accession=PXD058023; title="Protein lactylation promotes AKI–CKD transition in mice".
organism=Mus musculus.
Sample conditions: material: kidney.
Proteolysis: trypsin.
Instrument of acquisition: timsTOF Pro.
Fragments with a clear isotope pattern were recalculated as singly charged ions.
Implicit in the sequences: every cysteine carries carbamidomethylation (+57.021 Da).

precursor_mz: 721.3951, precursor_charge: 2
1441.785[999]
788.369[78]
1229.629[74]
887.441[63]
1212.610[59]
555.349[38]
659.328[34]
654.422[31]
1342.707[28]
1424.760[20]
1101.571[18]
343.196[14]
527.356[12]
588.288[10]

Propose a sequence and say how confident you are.
VIQK(+86.04)VEAFEHR
Confidence: 0.90

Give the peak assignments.
527.356 (a4), 555.349 (b4), 588.288 (y4), 654.422 (b5), 659.328 (y5), 788.369 (y6), 887.441 (y7), 1101.571 (y8), 1212.610 (y9-NH3), 1229.629 (y9), 1342.707 (y10), 1441.785 (precursor)

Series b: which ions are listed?
b4 and b5.